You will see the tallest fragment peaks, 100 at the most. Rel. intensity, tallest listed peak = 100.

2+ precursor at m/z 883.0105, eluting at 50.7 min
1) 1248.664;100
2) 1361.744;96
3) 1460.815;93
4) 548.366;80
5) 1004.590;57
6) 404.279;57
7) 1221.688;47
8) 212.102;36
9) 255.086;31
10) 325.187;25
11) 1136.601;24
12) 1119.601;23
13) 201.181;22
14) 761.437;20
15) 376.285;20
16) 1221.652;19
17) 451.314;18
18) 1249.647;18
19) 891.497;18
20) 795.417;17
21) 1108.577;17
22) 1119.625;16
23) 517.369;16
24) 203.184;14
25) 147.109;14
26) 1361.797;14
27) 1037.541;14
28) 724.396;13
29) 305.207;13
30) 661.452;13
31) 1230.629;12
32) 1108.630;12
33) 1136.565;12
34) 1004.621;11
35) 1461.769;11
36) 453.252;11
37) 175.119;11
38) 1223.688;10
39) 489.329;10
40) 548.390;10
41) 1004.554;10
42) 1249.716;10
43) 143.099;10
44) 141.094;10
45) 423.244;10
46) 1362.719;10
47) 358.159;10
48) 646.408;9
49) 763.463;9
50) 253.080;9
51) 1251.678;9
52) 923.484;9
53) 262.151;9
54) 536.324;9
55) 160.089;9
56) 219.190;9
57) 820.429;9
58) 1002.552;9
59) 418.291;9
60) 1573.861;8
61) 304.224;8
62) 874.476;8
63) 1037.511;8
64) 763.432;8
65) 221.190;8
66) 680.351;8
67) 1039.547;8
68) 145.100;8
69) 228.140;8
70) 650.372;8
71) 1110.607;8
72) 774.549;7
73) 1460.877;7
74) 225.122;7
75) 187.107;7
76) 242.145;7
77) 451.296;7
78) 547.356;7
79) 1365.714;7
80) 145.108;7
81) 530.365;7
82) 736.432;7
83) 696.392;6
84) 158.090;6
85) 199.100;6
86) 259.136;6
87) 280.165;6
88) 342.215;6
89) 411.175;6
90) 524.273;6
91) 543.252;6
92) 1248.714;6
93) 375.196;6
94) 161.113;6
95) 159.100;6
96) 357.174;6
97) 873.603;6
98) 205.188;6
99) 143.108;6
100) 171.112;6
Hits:
- (+304.21)-VLEDIQLNLFTR (0.99)
Molecular formula: C73[13C]7H133N20[15N]O23; Mass error: -1.4 ppm; Share of listed intensity explained: 33%; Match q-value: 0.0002; Protein's organism: Mus musculus; Measured neutral mass: 1764.006 Da; Order taken from the database: L9-T11
Annotation:
158.090,y1-NH3
175.119,y1
259.136,y2-NH3
357.174,internal DIQ
358.159,internal LED
376.285,a1
404.279,b1
517.369,b2
536.324,y4
646.408,b3
650.372,y5
761.437,b4
763.432,y6
874.476,y7-NH3
891.497,y7
1004.590,y8
1119.625,y9
1230.629,y10-H2O
1248.664,y10
1361.744,y11
1573.861,b11-NH3

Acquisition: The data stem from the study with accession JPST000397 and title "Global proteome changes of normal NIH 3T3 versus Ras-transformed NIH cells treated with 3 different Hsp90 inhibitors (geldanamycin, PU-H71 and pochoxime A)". Species of origin: Mus musculus. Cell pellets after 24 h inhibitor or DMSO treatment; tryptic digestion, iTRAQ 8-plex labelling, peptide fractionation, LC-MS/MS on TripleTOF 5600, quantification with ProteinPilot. Sample details: material: cultured fibroblast cells; time: 24 h treatment; medium: DMEM with 10% fetal bovine serum; mixed in run: normal NIH-3T3 and Ras-transformed NIH-3T3 cells treated with vehicle (DMSO), geldanamycin, PU-H71 or pochoxime A. Proteolysis: trypsin. Spectra from TripleTOF 5600.